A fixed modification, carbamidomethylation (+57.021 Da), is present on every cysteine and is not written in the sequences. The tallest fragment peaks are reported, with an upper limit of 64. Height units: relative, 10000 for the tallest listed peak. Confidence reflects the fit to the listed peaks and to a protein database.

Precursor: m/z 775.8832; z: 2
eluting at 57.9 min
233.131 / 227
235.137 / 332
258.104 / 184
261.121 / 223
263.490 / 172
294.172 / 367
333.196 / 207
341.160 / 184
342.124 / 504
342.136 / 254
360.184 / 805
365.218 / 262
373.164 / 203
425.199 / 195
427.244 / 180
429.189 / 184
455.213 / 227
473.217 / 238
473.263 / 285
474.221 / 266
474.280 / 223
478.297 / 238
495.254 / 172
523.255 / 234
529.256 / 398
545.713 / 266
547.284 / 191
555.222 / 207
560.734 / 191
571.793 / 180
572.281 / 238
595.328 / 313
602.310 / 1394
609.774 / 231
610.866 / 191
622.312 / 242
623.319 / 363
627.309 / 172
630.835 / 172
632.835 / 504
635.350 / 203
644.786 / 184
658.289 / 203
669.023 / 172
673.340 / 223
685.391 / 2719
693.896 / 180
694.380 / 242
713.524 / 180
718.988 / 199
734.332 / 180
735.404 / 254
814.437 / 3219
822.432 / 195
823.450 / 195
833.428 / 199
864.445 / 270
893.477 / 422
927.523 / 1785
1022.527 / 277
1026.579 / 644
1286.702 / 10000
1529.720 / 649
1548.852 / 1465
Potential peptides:
  ESALQEAQDTLAFK	0.90
Formula: C67H107N17O25; Monoisotopic mass: 1549.7624 Da; Mass error: -6.8 ppm; Intensity explained: 7%; Cleavages seen: 6 of 13; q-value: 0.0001; Observed mass: 1549.752 Da; Residues the ladder does not order: E1-Q5, D9-T10, A12-K14
What each peak is:
y3: 365.22
y4: 478.30
b5: 529.26
y11-H2O^2+: 623.32
y6: 694.38
y7: 822.43
y8: 893.48
y9: 1022.53
Likely co-fragmented peptide: YVPYVIEPAAGLTR (2+, m/z 774.92): b4 523.26, b6 735.40, y8 814.44, b7 864.45, y9 927.52, y12 1286.70

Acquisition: The protease used was trypsin.